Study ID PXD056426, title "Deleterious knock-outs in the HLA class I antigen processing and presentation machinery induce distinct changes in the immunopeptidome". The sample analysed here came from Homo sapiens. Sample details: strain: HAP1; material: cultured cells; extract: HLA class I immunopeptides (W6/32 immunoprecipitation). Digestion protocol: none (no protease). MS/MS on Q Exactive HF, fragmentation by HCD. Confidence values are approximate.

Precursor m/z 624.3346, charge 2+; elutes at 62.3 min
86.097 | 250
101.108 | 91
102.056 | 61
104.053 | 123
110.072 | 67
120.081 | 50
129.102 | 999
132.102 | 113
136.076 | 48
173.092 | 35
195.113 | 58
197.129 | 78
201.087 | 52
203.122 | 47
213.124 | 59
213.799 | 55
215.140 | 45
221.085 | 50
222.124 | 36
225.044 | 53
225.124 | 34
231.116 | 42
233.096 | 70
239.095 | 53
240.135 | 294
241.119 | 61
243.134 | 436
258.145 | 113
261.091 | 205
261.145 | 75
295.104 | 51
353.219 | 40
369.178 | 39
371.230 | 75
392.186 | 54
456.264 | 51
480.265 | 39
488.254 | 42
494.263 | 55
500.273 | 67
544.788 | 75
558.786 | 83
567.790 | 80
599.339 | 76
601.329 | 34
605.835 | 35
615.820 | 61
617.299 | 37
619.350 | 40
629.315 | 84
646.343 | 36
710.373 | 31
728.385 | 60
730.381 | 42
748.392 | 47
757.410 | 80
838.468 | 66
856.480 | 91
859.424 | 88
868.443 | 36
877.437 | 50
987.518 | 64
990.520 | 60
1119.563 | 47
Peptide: KELEEKVMEL
Conf.: secure, 99%
Modified residues: none
Calculated monoisotopic mass: 1246.6479 Da
Precursor error: +5.4 ppm
Cleavages seen: 9 of 9
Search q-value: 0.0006
Protein: Protein 4.1 (EPB41, P11171)
Position in protein: 361-370
Precursor neutral mass: 1246.655 Da
Residues whose order the peaks leave open: none
Interpreted peaks:
86.097  immonium L/I
101.108  a1
102.056  immonium E
104.053  immonium M
132.102  y1
203.122  int VM-CO
231.116  int VM
233.096  int ME-CO
240.135  b2-H2O
241.119  b2-NH3
243.134  y2-H2O
258.145  b2
261.091  int ME
261.145  y2
353.219  b3-H2O
371.230  b3
392.186  y3
488.254  int EKVM
494.263  b8++
500.273  b4
558.786  b9++
615.820  precursor-NH3++
619.350  y5
629.315  b5
730.381  y6-H2O
748.392  y6
757.410  b6
838.468  b7-H2O
856.480  b7
859.424  y7-H2O
877.437  y7
987.518  b8
990.520  y8
1119.563  y9